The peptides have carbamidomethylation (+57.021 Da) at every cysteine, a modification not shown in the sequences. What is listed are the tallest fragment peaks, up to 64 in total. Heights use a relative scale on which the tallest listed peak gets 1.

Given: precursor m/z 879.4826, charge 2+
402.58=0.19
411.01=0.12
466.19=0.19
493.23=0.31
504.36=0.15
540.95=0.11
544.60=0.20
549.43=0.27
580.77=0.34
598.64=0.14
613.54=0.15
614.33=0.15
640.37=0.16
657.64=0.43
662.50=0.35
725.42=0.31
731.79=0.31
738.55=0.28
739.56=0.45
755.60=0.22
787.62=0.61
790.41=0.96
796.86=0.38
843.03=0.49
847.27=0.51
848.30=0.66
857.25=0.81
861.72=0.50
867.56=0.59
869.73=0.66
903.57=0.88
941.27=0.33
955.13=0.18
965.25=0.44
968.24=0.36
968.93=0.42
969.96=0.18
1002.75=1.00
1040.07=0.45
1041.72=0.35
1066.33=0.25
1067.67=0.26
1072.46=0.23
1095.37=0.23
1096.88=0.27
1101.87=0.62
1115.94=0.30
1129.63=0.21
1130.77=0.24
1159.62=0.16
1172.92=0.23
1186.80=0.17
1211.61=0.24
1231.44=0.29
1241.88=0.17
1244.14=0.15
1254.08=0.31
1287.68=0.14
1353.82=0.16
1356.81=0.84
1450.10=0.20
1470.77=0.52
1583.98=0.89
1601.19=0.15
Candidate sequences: {"LNSEAAAVVLQLM(+15.99)NIR": "99%"}
Modified residues: oxidation on M13 | Chemical formula: C75H132N22O24S | Cleavages seen: 10 of 15 | Protein's organism: Homo sapiens | Order taken from the database: L1-A6
Fragment annotation: 402.58 y3 | 549.43 y4 | 640.37 b7-NH3 | 657.64 b7 | 662.50 y5 | 738.55 b8-H2O | 790.41 y6 | 903.57 y7 | 1002.75 y8 | 1096.88 b11 | 1101.87 y9 | 1172.92 y10 | 1356.81 b13 | 1470.77 b14 | 1583.98 b15

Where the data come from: The sample comes from Homo sapiens. Sample conditions: strain: MCF-7; material: cells; extract: immunoprecipitate, in-gel trypsin digest. Protease: trypsin. Low-resolution MS/MS; allow 0.5 m/z on fragment masses.